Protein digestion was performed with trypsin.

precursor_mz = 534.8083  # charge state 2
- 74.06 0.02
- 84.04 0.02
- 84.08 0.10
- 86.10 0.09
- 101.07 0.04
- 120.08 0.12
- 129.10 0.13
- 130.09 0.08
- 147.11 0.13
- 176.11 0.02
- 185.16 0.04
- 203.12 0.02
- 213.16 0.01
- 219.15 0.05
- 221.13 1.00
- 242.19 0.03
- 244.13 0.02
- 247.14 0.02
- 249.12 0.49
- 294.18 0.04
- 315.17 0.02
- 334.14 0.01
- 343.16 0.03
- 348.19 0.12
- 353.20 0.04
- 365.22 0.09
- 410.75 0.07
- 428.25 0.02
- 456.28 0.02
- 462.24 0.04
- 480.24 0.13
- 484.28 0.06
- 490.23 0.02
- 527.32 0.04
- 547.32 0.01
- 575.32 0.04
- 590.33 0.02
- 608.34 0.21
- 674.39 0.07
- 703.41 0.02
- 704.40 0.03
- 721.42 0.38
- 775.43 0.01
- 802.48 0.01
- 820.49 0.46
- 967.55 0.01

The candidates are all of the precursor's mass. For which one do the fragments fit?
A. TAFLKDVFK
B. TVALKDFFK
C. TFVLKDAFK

Which one? C, TFVLKDAFK.

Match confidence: 0.99
Fragment matches:
| m/z | ion |
|---|---|
| 147.11 | y1 |
| 294.18 | y2 |
| 365.22 | y3 |
| 480.24 | y4 |
| 608.34 | y5 |
| 721.42 | y6 |
| 820.49 | y7 |
| 410.75 | y7²⁺ |
| 484.28 | y8²⁺ |
| 249.12 | b2 |
| 348.19 | b3 |
| 704.40 | b6 |
| 775.43 | b7 |
| 129.10 | y1-H2O |
| 130.09 | y1-NH3 |
| 462.24 | y4-H2O |
| 590.33 | y5-H2O |
| 703.41 | y6-H2O |
| 802.48 | y7-H2O |
| 221.13 | a2 |
| 185.16 | VL-CO internal |
| 213.16 | VL internal |
| 219.15 | FV-CO internal |
| 242.19 | LK internal |
| 244.13 | KD internal |
| 247.14 | FV internal |
| 315.17 | KDA internal |
| 334.14 | DAF internal |
| 428.25 | LKDA internal |
| 456.28 | VLKD internal |
| 84.08 | imm. K-NH3 |
| 86.10 | imm. L/I |
| 120.08 | imm. F |